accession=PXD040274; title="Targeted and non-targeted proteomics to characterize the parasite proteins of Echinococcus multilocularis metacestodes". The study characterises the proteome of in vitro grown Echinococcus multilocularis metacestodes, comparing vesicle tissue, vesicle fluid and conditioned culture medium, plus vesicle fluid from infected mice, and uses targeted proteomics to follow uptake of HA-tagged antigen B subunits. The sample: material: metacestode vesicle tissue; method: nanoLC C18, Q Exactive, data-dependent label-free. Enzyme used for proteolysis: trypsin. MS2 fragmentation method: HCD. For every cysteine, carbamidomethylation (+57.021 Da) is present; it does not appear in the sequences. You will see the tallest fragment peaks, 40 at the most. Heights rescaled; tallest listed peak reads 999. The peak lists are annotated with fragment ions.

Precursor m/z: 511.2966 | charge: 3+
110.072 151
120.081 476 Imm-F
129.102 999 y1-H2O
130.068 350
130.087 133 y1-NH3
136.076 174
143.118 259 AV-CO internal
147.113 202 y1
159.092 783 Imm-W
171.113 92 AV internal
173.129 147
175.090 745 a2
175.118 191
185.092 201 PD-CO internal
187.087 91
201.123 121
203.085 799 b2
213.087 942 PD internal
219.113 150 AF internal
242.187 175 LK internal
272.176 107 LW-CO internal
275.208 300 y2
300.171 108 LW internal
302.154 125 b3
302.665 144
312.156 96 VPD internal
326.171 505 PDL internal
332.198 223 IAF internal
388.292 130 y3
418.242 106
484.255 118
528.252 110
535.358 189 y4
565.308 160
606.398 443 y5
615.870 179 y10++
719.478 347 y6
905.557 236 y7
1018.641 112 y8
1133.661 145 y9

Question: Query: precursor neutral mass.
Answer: Subtract 1.00728 from the m/z and multiply the result by 3: 1530.868 Da.

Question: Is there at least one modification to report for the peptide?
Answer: No, none.

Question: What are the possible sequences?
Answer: MAVPDLWIAFLKK 0.99

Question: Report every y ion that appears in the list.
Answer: y1, y2, y3, y4, y5, y6, y7, y8, y9 and y10.

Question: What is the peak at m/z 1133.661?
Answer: The ion y9 accounts for m/z 1133.661: the last 9 residues (DLWIAFLKK), charge 1+.